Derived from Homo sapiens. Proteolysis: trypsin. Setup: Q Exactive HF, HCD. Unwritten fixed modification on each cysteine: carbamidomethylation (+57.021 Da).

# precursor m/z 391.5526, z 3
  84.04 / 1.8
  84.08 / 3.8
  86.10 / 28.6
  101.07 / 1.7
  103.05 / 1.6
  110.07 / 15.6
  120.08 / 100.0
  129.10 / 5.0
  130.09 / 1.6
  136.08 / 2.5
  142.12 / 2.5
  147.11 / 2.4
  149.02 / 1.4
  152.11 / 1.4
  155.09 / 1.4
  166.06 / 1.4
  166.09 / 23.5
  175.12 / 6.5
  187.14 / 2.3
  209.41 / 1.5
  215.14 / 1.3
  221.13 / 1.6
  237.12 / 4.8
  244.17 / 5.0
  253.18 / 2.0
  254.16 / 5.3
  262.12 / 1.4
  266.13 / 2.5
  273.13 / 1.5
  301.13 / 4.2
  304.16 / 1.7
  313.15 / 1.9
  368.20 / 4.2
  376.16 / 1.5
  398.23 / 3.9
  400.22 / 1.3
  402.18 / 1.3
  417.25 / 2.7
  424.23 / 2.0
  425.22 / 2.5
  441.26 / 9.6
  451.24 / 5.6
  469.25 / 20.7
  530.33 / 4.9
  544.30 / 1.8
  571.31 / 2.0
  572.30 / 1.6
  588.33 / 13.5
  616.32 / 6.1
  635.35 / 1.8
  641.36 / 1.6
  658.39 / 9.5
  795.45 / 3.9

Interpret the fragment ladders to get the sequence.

Neutral precursor mass: 1171.636 Da, from m/z 391.5526 at charge 3+.

y series, C-terminal residue first, counted from water plus a proton (19.018):
y1 175.12: +156.10 = R
y2 304.16: +129.04 = E
y3 417.25: +113.09 = L/I
y4 530.33: +113.08 = L/I
y5 658.39: +128.06 = Q
y6 795.45: +137.06 = H
Between the last y ion and the whole peptide (MH+): 377.19 = a gap (residues unknown)

Partial sequence: <377.19>HQLLER. I and L are not distinguished.

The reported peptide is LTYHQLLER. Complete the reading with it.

377.19 = LTY (calculated 377.195)
Total: 1171.635 Da calculated, 1171.636 Da from the precursor.

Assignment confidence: 99%
Labelled peaks:
imm. E-H2O 84.04
imm. L/I 86.10
imm. Q 101.07
imm. H 110.07
imm. Y 136.08
y_1 175.12
a_2 187.14
b_2 215.14
y_2 304.16
b_5-H2O++ 313.15
y_6++ 398.23
y_3-NH3 400.22
int. TYH 402.18
y_3 417.25
y_4 530.33
y_5-NH3 641.36
y_5 658.39
y_6 795.45